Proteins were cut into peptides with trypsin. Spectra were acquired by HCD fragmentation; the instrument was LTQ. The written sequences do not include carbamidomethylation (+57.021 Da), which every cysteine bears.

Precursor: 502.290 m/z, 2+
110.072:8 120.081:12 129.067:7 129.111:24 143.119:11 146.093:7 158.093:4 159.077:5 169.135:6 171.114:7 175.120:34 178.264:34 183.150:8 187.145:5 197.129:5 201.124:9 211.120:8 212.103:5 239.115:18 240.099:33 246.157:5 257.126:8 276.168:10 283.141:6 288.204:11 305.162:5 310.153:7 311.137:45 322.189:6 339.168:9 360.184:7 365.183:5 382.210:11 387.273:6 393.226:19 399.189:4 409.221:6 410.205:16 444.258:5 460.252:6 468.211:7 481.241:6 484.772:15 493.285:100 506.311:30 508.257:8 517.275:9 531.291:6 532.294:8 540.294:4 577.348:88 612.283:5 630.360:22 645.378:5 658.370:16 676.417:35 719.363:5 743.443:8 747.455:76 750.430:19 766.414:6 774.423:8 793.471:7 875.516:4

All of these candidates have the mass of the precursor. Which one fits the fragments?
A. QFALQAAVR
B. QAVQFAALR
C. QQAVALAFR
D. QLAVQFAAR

Answer: C (QQAVALAFR). Per candidate, the matched b and y ions number 3 for A, 4 for B, 9 for C and 3 for D.

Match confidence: high
Assignments: 120.08 (imm F), 143.12 (int AV-CO), 158.09 (y1-NH3), 171.11 (int AV), 175.12 (y1), 239.12 (b2-H2O), 240.10 (b2-NH3), 257.13 (b2), 305.16 (y2-NH3), 310.15 (b3-H2O), 311.14 (b3-NH3), 322.19 (y2), 393.23 (y3), 409.22 (b4-H2O), 410.21 (b4-NH3), 481.24 (b5-NH3), 493.29 (parent-H2O²⁺), 506.31 (y4), 577.35 (y5), 676.42 (y6), 747.46 (y7), 875.52 (y8)